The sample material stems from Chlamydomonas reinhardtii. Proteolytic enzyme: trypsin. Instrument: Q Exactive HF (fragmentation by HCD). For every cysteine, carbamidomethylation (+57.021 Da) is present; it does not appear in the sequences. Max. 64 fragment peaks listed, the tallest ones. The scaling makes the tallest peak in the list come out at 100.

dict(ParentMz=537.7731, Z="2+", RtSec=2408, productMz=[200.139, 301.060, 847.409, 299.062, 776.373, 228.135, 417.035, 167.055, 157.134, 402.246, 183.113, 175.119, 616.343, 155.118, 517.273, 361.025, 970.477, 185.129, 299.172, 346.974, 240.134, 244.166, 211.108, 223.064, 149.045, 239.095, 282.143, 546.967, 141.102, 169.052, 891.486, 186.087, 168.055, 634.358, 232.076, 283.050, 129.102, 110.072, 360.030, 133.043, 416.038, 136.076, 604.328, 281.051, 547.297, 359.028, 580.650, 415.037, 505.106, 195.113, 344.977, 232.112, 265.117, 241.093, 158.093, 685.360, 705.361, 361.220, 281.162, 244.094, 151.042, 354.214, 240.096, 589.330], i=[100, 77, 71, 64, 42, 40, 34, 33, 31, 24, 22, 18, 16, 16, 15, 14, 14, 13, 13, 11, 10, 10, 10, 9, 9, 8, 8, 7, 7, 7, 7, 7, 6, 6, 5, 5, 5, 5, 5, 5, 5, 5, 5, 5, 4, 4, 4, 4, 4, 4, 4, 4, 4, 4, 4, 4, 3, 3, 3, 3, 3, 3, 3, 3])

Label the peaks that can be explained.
{"175.119": "y1", "402.246": "y3", "517.273": "y4", "616.343": "y5", "776.373": "y6", "847.409": "y7", "228.135": "b2", "299.172": "b3", "158.093": "y1-NH3", "211.108": "b2-NH3", "281.162": "b3-H2O", "282.143": "b3-NH3", "200.139": "a2", "157.134": "int(LA-CO)", "185.129": "int(LA)", "232.076": "int(AC)", "133.043": "imm C(cam)"}

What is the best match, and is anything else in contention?
NLACVDNLR (99%)